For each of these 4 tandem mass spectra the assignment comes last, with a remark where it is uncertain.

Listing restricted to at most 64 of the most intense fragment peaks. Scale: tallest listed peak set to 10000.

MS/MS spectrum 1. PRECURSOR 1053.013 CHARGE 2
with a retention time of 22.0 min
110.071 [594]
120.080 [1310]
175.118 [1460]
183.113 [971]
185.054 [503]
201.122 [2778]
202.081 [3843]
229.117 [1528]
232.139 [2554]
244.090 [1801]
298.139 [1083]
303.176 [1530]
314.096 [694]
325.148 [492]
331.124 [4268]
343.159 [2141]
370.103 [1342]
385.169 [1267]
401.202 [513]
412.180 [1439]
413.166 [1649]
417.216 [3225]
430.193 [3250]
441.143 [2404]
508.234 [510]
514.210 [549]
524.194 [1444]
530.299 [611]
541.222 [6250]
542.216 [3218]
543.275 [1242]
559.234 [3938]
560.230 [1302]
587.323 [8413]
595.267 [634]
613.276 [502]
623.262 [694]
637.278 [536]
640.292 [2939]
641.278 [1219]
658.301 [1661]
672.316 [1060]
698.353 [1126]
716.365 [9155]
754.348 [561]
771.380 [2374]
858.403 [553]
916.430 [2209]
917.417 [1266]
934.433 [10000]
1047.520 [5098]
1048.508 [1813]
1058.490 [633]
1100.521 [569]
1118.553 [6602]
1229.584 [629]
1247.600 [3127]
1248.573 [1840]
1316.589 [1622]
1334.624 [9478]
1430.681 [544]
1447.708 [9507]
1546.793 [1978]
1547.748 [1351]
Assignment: EVSNEVLSEAIW(diox)EGLNAGR [90%]
Peak assignments: 175.118 [y1] | 201.122 [a2] | 202.081 [internal-SN] | 229.117 [b2] | 232.139 [y2] | 244.090 [internal-NE] | 298.139 [b3-H2O] | 303.176 [y3] | 325.148 [internal-NEV-H2O] | 331.124 [internal-SNE] | 343.159 [internal-NEV] | 401.202 [internal-LSEA] | 412.180 [b4-H2O] | 413.166 [b4-NH3] | 417.216 [y4] | 430.193 [b4] | 530.299 [y5] | 541.222 [b5-H2O] | 559.234 [b5] | 587.323 [y6] | 640.292 [b6-H2O] | 641.278 [b6-NH3] | 658.301 [b6] | 698.353 [y7-H2O] | 716.365 [y7] | 771.380 [b7] | 916.430 [y8-H2O] | 934.433 [y8] | 1047.520 [y9] | 1058.490 [b10] | 1118.553 [y10] | 1229.584 [y11-H2O] | 1247.600 [y11] | 1334.624 [y12] | 1430.681 [y13-NH3] | 1447.708 [y13]

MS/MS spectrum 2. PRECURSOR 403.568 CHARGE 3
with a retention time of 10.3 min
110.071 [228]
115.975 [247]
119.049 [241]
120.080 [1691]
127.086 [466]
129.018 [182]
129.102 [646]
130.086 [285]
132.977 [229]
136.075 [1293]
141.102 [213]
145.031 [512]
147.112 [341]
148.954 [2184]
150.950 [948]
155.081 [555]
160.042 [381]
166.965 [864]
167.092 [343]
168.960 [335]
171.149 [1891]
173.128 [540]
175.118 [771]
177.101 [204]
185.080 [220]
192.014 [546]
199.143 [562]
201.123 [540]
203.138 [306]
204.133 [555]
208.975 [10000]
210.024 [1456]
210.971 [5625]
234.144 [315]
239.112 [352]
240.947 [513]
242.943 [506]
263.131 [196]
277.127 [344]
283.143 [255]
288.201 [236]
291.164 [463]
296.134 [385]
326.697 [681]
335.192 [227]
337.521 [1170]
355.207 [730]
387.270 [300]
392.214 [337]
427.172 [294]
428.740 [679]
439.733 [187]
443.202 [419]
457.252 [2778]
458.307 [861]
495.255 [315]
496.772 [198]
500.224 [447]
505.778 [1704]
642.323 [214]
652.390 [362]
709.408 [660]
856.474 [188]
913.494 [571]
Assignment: VVPGFGH(cam)AVLR [90%]
Peak assignments: 110.071 [imm H] | 120.080 [imm F] | 171.149 [a2] | 175.118 [y1] | 199.143 [b2] | 288.201 [y2] | 326.697 [y5++] | 337.521 [y9+++] | 355.207 [y6++] | 387.270 [y3] | 428.740 [y7++] | 457.252 [y8++] | 458.307 [y4] | 505.778 [y9++] | 652.390 [y5] | 709.408 [y6] | 856.474 [y7] | 913.494 [y8]

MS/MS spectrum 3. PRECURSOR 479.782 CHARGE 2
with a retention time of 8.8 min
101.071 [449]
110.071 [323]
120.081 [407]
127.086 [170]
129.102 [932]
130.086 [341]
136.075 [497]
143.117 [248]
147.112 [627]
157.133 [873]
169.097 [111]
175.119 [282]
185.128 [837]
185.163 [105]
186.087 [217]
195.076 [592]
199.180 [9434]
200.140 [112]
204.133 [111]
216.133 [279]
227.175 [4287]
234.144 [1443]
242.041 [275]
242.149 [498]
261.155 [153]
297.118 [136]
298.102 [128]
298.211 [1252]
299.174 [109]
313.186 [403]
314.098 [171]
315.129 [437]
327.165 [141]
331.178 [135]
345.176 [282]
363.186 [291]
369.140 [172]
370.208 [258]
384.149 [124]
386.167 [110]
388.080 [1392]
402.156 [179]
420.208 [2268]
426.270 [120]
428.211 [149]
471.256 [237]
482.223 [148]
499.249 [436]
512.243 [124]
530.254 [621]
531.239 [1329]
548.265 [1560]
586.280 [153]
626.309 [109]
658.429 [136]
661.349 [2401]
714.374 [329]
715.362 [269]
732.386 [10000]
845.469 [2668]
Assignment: ILALQGESK [99%]
Peak assignments: 101.071 [imm Q] | 129.102 [y1-H2O] | 130.086 [y1-NH3] | 147.112 [y1] | 157.133 [internal-LA-CO] | 185.128 [internal-LA] | 186.087 [internal-QG] | 199.180 [a2] | 216.133 [y2-H2O] | 227.175 [b2] | 234.144 [y2] | 242.149 [internal-LQ] | 297.118 [internal-QGE-H2O] | 298.211 [b3] | 313.186 [internal-ALQ] | 315.129 [internal-QGE] | 331.178 [y6++] | 345.176 [y3-H2O] | 363.186 [y3] | 370.208 [internal-ALQG] | 420.208 [y4] | 426.270 [internal-LALQ] | 428.211 [internal-LQGE] | 530.254 [y5-H2O] | 531.239 [y5-NH3] | 548.265 [y5] | 661.349 [y6] | 714.374 [y7-H2O] | 715.362 [y7-NH3] | 732.386 [y7] | 845.469 [y8]

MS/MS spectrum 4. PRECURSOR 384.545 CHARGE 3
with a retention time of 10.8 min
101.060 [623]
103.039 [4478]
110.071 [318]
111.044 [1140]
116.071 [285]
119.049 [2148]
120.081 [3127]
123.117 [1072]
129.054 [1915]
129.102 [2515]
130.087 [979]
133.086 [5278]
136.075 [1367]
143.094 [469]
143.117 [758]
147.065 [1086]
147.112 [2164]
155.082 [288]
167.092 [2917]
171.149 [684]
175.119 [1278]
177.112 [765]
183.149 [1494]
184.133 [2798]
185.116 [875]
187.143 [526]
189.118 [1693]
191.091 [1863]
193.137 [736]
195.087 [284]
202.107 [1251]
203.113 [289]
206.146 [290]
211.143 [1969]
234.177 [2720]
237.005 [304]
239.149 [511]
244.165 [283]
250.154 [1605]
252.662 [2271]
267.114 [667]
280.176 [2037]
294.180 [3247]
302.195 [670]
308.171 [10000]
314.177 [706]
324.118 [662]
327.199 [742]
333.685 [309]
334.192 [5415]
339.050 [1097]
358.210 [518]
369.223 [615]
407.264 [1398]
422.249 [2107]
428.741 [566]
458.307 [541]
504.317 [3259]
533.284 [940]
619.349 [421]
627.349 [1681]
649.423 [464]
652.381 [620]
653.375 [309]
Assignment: (cam)-HLPQDPLFK [60%] / H(cam)LPQDPLFK [30%]
The peaks do not settle the modification site.
Peak assignments (top candidate): 110.071 [imm H] | 120.081 [imm F] | 129.102 [y1-H2O] | 130.087 [y1-NH3] | 147.112 [y1] | 167.092 [a1] | 195.087 [b1] | 203.113 [b3++] | 252.662 [y4++] | 280.176 [a2] | 294.180 [y2] | 308.171 [b2] | 358.210 [internal-PLF] | 407.264 [y3] | 504.317 [y4] | 533.284 [b4] | 619.349 [y5]

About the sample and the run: The study covers Dictyostelium discoideum and Salmonella enterica subsp. enterica serovar Typhimurium str. 14028S. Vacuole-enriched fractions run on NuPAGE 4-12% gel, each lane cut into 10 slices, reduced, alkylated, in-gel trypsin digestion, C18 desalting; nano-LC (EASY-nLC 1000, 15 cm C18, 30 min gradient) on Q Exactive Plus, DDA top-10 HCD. The protease here was trypsin. The fragmentation method was HCD.